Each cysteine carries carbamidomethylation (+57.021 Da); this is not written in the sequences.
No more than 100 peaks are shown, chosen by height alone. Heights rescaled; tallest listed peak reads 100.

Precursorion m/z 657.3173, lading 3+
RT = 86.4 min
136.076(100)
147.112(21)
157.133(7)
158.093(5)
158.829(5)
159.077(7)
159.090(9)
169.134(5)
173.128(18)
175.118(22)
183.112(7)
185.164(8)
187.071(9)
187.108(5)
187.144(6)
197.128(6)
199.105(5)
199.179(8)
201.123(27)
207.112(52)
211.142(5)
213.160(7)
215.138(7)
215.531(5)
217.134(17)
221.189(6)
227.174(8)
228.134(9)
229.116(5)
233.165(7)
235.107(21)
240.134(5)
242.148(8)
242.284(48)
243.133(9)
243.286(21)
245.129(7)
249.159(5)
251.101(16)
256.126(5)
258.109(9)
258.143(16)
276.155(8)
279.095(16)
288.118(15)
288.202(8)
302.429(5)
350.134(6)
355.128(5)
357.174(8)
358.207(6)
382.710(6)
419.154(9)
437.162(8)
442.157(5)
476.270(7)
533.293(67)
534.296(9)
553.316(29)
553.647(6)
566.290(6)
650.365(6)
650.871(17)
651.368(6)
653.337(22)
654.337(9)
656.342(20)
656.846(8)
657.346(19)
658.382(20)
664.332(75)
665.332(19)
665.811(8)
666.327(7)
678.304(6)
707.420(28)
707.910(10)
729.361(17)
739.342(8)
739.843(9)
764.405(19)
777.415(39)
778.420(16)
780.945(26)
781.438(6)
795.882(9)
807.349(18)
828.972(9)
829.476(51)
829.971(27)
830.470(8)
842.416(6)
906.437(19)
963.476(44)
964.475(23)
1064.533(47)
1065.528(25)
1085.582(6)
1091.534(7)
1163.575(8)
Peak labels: 147.112 (y1 +K); 276.155 (y2 +E); 476.270 (y4 +SL); 533.293 (y5 +G); 664.332 (y6 +M); 777.415 (y7 +I); 963.476 (y9 +GE); 1064.533 (y10 +T); 1163.575 (y11 +V); 235.107 (b2 +AY); 350.134 (b3 +D); 437.162 (b4 +S); 678.304 (b6 +IQ); 807.349 (b7 +E); 258.143 (y2-H2O); 419.154 (b4-H2O); 207.112 (a2); 159.077 (internal-TG); 173.128 (internal-SI-CO); 183.112 (internal-SI-H2O); 187.071 (internal-GE); 201.123 (internal-SI); 215.138 (internal-EI-CO); 217.134 (internal-IM-CO); 229.116 (internal-EV); 242.148 (internal-IQ); 243.133 (internal-EI); 245.129 (internal-IM); 251.101 (internal-YD-CO); 258.109 (internal-QE); 279.095 (internal-YD); 288.118 (internal-TGE); 357.174 (internal-QEV); 136.076 (imm(Y)); 534.296 (y5 isotope); 665.332 (y6 isotope); 778.420 (y7 isotope); 964.475 (y9 isotope); 1065.528 (y10 isotope)
Proposed peptide: AYDSIQEVTGEIMGSLEK (firm, 99%)
PTMs: none
Elemental formula: C84H136N20O32S
Error: -2.5 ppm
Share of listed intensity explained: 54%
Cleavages seen: 13 of 17
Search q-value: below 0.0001
Protein: Peroxisomal multifunctional enzyme type 2 (100123018, A0A7M7G8S9)
Species: Nasonia vitripennis
Observed mass: 1968.930 Da
Stretches of unproven order: A1-Y2, I5-Q6, G10-E11, S15-L16

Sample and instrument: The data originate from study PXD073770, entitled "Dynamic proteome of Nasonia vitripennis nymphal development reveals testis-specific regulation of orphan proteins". Material from Nasonia vitripennis was analysed. The peptides come from proteins digested with trypsin. The data come from Q Exactive HF.